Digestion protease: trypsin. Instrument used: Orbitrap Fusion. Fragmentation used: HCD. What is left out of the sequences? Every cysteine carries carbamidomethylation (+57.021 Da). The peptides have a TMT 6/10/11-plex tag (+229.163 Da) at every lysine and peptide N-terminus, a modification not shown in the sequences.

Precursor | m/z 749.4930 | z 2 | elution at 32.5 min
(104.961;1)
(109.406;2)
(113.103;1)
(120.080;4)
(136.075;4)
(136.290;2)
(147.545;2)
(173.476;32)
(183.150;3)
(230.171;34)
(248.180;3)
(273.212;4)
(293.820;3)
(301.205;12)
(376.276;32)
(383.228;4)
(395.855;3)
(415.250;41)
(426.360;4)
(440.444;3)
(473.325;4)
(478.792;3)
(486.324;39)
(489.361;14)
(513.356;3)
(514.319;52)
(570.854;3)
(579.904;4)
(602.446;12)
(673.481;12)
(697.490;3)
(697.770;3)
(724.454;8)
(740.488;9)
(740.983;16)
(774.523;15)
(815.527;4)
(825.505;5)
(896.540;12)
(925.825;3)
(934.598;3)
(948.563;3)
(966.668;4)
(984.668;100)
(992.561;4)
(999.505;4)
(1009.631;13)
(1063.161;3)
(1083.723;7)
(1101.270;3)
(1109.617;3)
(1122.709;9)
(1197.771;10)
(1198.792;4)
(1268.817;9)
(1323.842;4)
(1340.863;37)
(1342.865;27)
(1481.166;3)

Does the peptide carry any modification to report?
No.

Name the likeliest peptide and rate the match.
ANVPITALLK
Confidence in the match: confident, 99%

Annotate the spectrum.
230.171 tag ion | 273.212 a1 | 301.205 b1 | 376.276 y1 | 383.228 internal-PITA | 415.250 b2 | 486.324 a3 | 489.361 y2 | 514.319 b3 | 602.446 y3 | 673.481 y4 | 724.454 b5 | 740.488 precursor-H2O++ | 740.983 precursor-NH3++ | 774.523 y5 | 825.505 b6 | 896.540 b7 | 966.668 y7-H2O | 984.668 y7 | 1009.631 b8 | 1083.723 y8 | 1122.709 b9 | 1197.771 y9